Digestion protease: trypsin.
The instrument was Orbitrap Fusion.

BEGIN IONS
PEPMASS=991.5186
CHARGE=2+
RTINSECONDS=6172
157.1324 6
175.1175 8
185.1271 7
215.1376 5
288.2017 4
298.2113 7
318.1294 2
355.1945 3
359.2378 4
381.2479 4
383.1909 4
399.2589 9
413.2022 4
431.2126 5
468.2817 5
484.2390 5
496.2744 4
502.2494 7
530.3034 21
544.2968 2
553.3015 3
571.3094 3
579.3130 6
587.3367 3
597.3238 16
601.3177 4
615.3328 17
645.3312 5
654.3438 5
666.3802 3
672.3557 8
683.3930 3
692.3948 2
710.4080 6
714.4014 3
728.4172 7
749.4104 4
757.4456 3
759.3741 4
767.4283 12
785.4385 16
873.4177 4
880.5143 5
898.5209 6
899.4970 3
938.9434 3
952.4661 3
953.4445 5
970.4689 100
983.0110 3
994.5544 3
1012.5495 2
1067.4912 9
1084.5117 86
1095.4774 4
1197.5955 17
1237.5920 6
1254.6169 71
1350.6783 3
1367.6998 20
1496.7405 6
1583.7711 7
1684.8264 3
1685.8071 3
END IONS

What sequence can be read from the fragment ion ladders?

Precursor record: m/z 991.5186 | charge 2+ | neutral mass 1981.023 Da.

Here is the y series, read from the C-terminus and starting from water plus a proton (19.018):
y1 175.1175: +156.0997 = R
y2 288.2017: +113.0842 = L/I
y3 359.2378: +71.0361 = A
y5 530.3034: +171.0656 = possibly G + N
y6 645.3312: +115.0278 = D
y7 759.3741: +114.0429 = N
y8 873.4177: +114.0436 = N
y9 970.4689: +97.0512 = P
y10 1084.5117: +114.0428 = N
y11 1197.5955: +113.0838 = L/I
y12 1254.6169: +57.0214 = G
y13 1367.6998: +113.0829 = L/I
y14 1496.7405: +129.0407 = E
y15 1583.7711: +87.0306 = S
y16 1684.8264: +101.0553 = T
The last y ion falls 297.20 short of MH+, which corresponds to a gap, not read here

Reading the b ions from the N-terminus, with a proton (1.007) as the start:
b2 185.1271: +184.1198 = possibly A + L/I
b3 298.2113: +113.0842 = L/I
b4 399.2589: +101.0476 = T
b6 615.3328: +216.0739 = possibly C + L/I, or D + T, or E + S
b7 728.4172: +113.0844 = L/I
b8 785.4385: +57.0213 = G
b9 898.5209: +113.0824 = L/I

What the steps support is <gap 184.1198>LTSELGLNPNND<gap 171.0656>ALR; they leave the rest open. L = Leu or Ile.

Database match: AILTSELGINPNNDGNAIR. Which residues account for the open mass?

184.1198 Da is AI, whose residues add up to 184.121.
171.0656 Da is GN, whose residues add up to 171.064.
Total: 1981.023 Da calculated, 1981.023 Da from the precursor.

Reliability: confident, 99%
Fragment assignments: a2 157.1324, y1 175.1175, b2 185.1271, int(LT) 215.1376, y2 288.2017, b3 298.2113, int(TSE) 318.1294, y3 359.2378, b4-H2O 381.2479, b4 399.2589, int(LTSE) 431.2126, b5-H2O 468.2817, y5 530.3034, a6 587.3367, b6-H2O 597.3238, b6 615.3328, y6 645.3312, b7-H2O 710.4080, b7 728.4172, a8 757.4456, y7 759.3741, b8-H2O 767.4283, b8 785.4385, y8 873.4177, b9-H2O 880.5143, b9 898.5209, y9-H2O 952.4661, y9-NH3 953.4445, y9 970.4689, p-NH3 2+ 983.0110, b10-H2O 994.5544, y10-NH3 1067.4912, y10 1084.5117, y11 1197.5955, y12-NH3 1237.5920, y12 1254.6169, y13-NH3 1350.6783, y13 1367.6998, y14 1496.7405, y15 1583.7711, y16 1684.8264